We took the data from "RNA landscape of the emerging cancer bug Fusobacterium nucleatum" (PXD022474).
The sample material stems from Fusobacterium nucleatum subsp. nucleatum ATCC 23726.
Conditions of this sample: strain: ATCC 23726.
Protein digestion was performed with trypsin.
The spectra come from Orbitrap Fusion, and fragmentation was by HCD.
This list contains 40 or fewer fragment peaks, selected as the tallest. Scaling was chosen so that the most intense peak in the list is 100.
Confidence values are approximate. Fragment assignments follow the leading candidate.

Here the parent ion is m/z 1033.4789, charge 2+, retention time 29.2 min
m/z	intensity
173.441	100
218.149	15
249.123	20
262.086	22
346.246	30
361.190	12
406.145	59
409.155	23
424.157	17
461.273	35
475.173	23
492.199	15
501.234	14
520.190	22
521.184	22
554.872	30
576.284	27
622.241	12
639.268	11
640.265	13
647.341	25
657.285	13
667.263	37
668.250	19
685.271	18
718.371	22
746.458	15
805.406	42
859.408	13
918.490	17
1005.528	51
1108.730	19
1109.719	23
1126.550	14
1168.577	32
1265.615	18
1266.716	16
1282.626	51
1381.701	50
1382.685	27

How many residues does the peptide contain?
It contains 18 residues.

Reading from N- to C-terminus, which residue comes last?
The residue is lysine (K).

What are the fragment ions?
218.149 y2 +AK | 346.246 y3 +K | 461.273 y4 +D | 647.341 y6 +AD | 718.371 y7 +A | 805.406 y8 +S | 918.490 y9 +L | 1005.528 y10 +S | 1168.577 y11 +Y | 1282.626 y12 +N | 1381.701 y13 +V | 424.157 b3 +EFM[Oxidation] | 685.271 b5 +NF | 576.284 y11-NH3++ | 1265.615 y12-NH3 | 406.145 b3-H2O | 520.190 b4-H2O | 667.263 b5-H2O | 668.250 b5-NH3 | 249.123 a2 | 262.086 internal-M[Oxidation]N | 361.190 internal-NFV | 409.155 internal-FM[Oxidation]N

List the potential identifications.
{"EFM[Oxidation]NFVNYSLSAADDKAK": 0.99}

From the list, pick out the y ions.
y2, y3, y4, y6, y7, y8, y9, y10, y11, y12 and y13.